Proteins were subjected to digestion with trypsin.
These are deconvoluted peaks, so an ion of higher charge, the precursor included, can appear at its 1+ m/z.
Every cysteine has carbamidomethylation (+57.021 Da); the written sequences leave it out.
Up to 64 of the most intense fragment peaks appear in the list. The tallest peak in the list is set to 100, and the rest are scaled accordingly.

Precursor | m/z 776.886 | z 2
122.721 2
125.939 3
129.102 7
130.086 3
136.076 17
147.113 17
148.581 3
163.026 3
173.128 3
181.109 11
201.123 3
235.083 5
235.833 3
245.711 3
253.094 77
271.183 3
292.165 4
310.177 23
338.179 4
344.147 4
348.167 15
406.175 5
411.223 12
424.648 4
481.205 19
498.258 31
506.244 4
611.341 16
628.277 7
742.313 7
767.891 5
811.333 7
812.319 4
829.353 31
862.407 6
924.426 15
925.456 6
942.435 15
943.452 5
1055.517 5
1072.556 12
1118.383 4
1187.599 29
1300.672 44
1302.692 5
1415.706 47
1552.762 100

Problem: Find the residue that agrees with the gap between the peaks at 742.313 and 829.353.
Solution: A gap of 87.040 fits serine (S), residue mass 87.032.

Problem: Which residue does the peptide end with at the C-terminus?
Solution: K (lysine).

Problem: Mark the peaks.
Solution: 129.102 is y1-H2O, 130.086 is y1-NH3, 136.076 is Y immonium, 147.113 is y1, 173.128 is internal-SI-CO, 201.123 is internal-SI, 235.083 is b2-H2O, 253.094 is b2, 292.165 is y2-H2O, 310.177 is y2, 338.179 is a3, 344.147 is internal-DID, 348.167 is b3-H2O, 406.175 is b7-H2O++, 411.223 is y3, 481.205 is b4, 498.258 is y4, 611.341 is y5, 628.277 is b5, 742.313 is b6, 767.891 is precursor-H2O++, 811.333 is b7-H2O, 812.319 is b7-NH3, 829.353 is b7, 924.426 is b8-H2O, 942.435 is b8, 1055.517 is b9, 1072.556 is y9, 1187.599 is y10, 1300.672 is y11, 1415.706 is y12, 1552.762 is precursor

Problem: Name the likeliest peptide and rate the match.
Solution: HDIDFNSILSTYK
Estimated probability: 0.99

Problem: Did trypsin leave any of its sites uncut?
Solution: Missed cleavages: none.